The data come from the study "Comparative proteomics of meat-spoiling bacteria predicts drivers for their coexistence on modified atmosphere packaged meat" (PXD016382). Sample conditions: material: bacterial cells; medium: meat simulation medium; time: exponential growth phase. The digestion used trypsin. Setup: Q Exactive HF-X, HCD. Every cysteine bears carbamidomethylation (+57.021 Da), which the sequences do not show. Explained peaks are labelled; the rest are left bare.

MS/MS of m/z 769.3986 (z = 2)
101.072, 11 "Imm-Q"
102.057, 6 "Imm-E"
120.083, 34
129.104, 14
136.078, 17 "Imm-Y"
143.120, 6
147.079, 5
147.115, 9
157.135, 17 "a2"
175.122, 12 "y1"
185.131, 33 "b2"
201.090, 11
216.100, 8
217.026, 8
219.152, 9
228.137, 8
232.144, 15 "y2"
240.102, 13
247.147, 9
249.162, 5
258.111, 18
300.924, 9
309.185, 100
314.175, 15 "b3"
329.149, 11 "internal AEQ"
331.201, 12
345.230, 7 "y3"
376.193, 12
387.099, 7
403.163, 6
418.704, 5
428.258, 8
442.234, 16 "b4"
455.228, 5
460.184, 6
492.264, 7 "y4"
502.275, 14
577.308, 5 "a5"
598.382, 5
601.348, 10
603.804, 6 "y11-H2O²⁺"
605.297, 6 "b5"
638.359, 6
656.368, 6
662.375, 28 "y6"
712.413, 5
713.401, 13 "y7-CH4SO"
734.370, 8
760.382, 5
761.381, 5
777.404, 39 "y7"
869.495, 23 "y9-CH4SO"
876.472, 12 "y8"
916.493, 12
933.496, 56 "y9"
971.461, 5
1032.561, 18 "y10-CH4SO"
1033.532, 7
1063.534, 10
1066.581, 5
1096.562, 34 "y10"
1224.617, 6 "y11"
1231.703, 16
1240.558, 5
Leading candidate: LAEQYGVDGIM(ox)IGR (very high)
Mods: oxidation on M11 | Calculated mass: 1536.7606 Da | Mass error: +14.3 ppm | Matched intensity: 48% | Backbone bonds with an ion: 11 of 13